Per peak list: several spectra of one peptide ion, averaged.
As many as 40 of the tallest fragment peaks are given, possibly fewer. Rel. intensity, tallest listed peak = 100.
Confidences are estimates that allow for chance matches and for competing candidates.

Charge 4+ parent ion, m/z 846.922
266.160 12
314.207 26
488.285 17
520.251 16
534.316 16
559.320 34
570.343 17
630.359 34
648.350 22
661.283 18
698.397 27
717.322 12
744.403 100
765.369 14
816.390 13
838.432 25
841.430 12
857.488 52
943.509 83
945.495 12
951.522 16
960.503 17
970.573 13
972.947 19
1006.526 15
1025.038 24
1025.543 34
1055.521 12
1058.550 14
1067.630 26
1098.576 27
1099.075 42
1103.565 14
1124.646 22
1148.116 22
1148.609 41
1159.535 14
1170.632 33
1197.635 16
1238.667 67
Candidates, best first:
  LGEAM[Oxidation]QAVQFGN[Deamidated]PAERNDIAMGPLINAAALER (45%)
  LGEAM[Oxidation]QAVQFGNPAERN[Deamidated]DIAMGPLINAAALER (45%)
Protein's organism: Escherichia coli
Annotated peaks, taking the likeliest candidate:
488.29  y4
534.32  y10++
559.32  y5
630.36  y6
717.32  b7
744.40  y7
816.39  b8
857.49  y8
970.57  y9
1067.63  y10
1124.65  y11
1159.54  b22++
1238.67  y12-NH3

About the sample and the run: Taxon: Escherichia coli. Fragmentation mode: HCD.